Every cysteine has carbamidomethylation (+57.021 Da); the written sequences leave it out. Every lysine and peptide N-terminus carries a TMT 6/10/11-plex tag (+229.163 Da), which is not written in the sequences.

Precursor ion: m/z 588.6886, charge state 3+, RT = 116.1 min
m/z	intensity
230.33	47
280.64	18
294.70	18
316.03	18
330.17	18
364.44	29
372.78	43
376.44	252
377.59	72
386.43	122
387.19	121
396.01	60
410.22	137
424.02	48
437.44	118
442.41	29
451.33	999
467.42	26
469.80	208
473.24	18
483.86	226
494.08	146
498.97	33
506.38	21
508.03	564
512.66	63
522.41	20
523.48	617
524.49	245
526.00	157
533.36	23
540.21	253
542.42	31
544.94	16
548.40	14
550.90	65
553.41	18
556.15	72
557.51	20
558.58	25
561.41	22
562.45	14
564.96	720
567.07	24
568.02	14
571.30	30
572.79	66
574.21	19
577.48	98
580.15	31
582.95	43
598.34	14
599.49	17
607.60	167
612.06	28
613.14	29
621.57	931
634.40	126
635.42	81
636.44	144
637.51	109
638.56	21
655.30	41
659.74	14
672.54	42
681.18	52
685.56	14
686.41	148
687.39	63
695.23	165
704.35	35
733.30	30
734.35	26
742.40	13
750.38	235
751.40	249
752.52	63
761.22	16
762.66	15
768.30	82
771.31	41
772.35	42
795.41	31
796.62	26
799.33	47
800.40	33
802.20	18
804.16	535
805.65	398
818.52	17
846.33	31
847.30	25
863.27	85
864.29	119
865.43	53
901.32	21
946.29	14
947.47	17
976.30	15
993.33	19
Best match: KACFLYFK (firm, 99%)
PTMs: only the fixed ones; Formula: C77[13C]12H137N14[15N]3O17S; Theoretical neutral mass: 1763.0413 Da; Precursor error: +1.5 ppm; Matched intensity: 27%; From protein: Squalene monooxygenase (SQLE, Q14534); Location: 489-496; Neutral mass: 1763.044 Da
Explained peaks:
y1	376.44
y1 iso1	377.59
b3++	410.22
y2	523.48
y2 iso1	524.49
b5++	540.21
b6++	621.57
y3	686.41
y3 iso1	687.39
b7++	695.23

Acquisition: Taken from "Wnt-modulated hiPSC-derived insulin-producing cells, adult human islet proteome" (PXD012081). The sample analysed here came from Homo sapiens. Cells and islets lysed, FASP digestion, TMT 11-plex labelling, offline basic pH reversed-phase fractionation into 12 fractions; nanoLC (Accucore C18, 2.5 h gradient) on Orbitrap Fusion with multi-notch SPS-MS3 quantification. Experimental condition: run type: fraction series; material: hiPSC-derived pancreatic endocrine cells and adult pancreatic islets (mixed in TMT pool); extract: basic pH reversed-phase peptide fraction. Proteins were digested with trypsin. Precursors were fragmented using CID; instrument: Orbitrap Fusion. Expect fragment mass errors of up to 0.5 m/z.